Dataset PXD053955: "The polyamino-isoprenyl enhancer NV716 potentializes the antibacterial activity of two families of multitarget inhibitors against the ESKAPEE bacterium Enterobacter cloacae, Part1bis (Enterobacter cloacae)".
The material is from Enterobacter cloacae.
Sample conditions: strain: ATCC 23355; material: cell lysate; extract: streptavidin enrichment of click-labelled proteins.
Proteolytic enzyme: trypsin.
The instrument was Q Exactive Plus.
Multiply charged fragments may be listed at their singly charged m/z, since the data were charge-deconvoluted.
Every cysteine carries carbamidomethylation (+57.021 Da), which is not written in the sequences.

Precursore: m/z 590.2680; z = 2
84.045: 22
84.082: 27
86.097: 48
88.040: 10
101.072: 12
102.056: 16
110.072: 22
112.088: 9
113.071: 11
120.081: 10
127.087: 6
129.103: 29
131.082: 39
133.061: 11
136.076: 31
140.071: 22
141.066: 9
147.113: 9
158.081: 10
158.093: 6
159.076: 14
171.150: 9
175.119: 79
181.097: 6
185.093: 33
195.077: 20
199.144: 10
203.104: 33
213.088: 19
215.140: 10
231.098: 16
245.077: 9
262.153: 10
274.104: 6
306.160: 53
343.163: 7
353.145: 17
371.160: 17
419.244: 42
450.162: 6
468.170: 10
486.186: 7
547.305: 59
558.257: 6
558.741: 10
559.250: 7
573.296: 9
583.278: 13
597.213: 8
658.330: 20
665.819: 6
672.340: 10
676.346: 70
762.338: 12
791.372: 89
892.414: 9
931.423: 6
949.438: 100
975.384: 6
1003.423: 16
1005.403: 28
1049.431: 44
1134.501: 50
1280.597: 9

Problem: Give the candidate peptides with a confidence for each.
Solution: ETGTDEQLMR
ID confidence: very strong

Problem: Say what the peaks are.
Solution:
imm E-H2O: 84.045
imm L/I: 86.097
imm D: 88.040
imm Q: 101.072
a1: 102.056
imm R-NH3: 112.088
int. TG-CO: 131.082
int. TG-H2O: 141.066
y1-NH3: 158.093
int. TG: 159.076
y1: 175.119
a2: 203.104
b2-H2O: 213.088
b2: 231.098
int. DE: 245.077
int. GTD: 274.104
y2: 306.160
b4-H2O: 371.160
y3: 419.244
b5-H2O: 486.186
y4: 547.305
y5-H2O: 658.330
y5: 676.346
y6: 791.372
y7: 892.414
y8-H2O: 931.423
y8: 949.438

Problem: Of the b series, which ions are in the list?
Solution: b2.

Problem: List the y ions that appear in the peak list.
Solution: y1, y2, y3, y4, y5, y6, y7 and y8.